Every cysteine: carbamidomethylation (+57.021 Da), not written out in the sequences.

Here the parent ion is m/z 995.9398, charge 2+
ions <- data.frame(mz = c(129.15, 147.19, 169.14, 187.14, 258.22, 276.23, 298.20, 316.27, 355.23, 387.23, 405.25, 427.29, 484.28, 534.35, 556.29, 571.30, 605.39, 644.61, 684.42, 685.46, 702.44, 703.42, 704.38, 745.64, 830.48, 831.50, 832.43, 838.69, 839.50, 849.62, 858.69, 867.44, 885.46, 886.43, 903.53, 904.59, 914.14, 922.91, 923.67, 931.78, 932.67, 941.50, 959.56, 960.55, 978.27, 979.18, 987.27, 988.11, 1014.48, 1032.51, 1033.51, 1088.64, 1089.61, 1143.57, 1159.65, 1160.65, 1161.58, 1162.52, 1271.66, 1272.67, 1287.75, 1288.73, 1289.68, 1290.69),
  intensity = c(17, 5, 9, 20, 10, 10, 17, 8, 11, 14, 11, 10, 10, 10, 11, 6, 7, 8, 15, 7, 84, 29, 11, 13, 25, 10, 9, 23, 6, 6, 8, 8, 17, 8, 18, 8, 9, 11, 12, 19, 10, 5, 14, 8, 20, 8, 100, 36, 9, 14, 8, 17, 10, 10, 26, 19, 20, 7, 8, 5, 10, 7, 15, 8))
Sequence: EGEGESDKAEEKPAEEEK (very strong)
Modifications: none | Chemical formula: C80H127N21O38 | Precursor mass error: -0.0 ppm | Explained intensity: 81%
Annotation: [(147.19, "y1 +K"), (276.23, "y2 +E"), (405.25, "y3 +E"), (534.35, "y4 +E"), (605.39, "y5 +A"), (702.44, "y6 +P"), (830.48, "y7 +K"), (959.56, "y8 +E"), (1088.64, "y9 +E"), (1159.65, "y10 +A"), (1287.75, "y11 +K"), (644.61, "y11++"), (745.64, "y13++ +SD"), (838.69, "y15++ +GE"), (931.78, "y17++ +GE"), (187.14, "b2 +EG"), (316.27, "b3 +E"), (832.43, "b8"), (903.53, "b9 +A"), (1032.51, "b10 +E"), (1161.58, "b11 +E"), (1289.68, "b12 +K"), (858.69, "b16++"), (129.15, "y1-H2O"), (258.22, "y2-H2O"), (387.23, "y3-H2O"), (684.42, "y6-H2O"), (941.50, "y8-H2O"), (169.14, "b2-H2O"), (298.20, "b3-H2O"), (355.23, "b4-H2O"), (484.28, "b5-H2O"), (571.30, "b6-H2O"), (885.46, "b9-H2O"), (1014.48, "b10-H2O"), (1143.57, "b11-H2O"), (1271.66, "b12-H2O"), (987.27, "precursor-H2O++"), (703.42, "y6 M+1"), (831.50, "y7 M+1"), (904.59, "b9 M+1"), (960.55, "y8 M+1"), (1033.51, "b10 M+1"), (1089.61, "y9 M+1"), (1160.65, "y10 M+1"), (1162.52, "b11 M+1"), (1288.73, "y11 M+1"), (1290.69, "b12 M+1")]

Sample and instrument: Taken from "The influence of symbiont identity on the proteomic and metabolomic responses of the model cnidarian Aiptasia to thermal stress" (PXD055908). Species: Exaiptasia diaphana. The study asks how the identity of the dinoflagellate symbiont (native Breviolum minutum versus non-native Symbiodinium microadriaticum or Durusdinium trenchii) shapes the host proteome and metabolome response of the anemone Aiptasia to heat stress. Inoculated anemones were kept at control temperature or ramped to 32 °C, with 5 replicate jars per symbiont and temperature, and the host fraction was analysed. Recorded for this sample: material: host tissue fraction (symbionts removed). Protease: trypsin. Spectra from Orbitrap Fusion Lumos, fragmentation method HCD. Fragments were measured at unit resolution, so match them within 0.5 m/z.